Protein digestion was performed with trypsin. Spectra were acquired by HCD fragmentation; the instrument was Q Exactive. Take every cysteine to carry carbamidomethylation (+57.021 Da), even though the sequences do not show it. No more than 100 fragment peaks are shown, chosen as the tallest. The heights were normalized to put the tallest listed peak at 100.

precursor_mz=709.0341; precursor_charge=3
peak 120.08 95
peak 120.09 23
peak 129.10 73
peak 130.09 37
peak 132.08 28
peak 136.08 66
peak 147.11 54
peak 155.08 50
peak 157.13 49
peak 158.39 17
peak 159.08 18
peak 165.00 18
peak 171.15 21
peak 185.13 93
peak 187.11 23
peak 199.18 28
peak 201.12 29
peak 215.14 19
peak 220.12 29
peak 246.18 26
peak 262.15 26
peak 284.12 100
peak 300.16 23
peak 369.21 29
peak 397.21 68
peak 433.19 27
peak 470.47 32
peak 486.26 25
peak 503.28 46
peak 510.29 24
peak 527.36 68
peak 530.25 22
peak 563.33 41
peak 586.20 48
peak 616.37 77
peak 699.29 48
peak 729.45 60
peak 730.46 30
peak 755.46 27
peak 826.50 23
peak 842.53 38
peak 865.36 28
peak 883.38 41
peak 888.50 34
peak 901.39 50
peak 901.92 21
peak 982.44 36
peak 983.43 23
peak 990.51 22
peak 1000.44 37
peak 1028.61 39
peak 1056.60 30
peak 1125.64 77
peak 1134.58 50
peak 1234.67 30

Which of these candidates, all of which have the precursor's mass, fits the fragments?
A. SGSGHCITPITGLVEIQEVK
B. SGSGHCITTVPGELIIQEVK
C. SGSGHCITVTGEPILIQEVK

Best fit: B
Matched b and y ion counts: 6 for A, 13 for B and 11 for C.

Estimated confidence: secure
Fragment annotation: 147.11 (y1), 246.18 (y2), 503.28 (y4), 616.37 (y5), 729.45 (y6), 842.53 (y7), 1028.61 (y9), 1125.64 (y10), 563.33 (y10++), 586.20 (b6), 699.29 (b7), 901.39 (b9), 1000.44 (b10), 129.10 (y1-H2O), 130.09 (y1-NH3), 486.26 (y4-NH3), 883.38 (b9-H2O), 982.44 (b10-H2O), 284.12 (PGE internal), 300.16 (GEL internal), 397.21 (PGEL internal), 510.29 (PGELI internal)